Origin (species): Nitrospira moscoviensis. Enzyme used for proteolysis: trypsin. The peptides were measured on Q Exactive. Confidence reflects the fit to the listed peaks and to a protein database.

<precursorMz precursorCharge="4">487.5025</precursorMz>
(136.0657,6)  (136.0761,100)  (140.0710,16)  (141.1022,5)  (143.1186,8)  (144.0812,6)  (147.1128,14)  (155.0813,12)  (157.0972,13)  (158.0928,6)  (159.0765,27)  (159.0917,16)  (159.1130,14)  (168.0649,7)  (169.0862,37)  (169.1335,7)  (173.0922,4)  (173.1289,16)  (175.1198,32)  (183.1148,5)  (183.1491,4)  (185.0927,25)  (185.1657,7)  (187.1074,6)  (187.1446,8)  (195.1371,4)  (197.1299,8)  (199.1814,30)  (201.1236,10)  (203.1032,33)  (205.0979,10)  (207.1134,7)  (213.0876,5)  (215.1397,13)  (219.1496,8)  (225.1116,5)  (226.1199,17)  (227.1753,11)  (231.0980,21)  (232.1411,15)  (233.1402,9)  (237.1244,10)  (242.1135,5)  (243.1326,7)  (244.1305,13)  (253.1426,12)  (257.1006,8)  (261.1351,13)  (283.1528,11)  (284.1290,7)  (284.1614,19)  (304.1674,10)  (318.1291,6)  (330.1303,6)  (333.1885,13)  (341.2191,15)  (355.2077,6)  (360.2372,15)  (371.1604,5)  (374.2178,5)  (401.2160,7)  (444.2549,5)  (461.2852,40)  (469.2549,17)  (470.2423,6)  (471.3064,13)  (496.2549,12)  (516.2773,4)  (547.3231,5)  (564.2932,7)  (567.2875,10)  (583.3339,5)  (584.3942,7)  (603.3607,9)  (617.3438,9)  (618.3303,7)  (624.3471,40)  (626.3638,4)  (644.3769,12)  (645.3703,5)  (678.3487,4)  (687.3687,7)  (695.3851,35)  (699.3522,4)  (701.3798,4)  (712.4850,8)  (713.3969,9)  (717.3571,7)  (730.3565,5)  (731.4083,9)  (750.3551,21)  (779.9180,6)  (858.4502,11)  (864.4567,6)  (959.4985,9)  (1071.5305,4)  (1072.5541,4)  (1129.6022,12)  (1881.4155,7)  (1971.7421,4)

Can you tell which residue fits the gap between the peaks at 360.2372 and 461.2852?
The two peaks differ by 101.0480; this matches threonine (T), residue mass 101.0477.

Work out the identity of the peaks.
Y immonium 136.08, y1 147.11, b2 159.08, b3-H2O 242.11, y5-NH3²⁺ 304.17, int. TES 318.13, y3 360.24, b4-H2O 371.16, y4-NH3 444.25, y4 461.29, y5 624.35, y6 695.39, y14²⁺ 779.92, y7 858.45, y8 959.50, b11-H2O 1071.53, y10 1129.60

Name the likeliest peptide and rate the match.
* SATESVDKGLTYAYTGRK (near certain)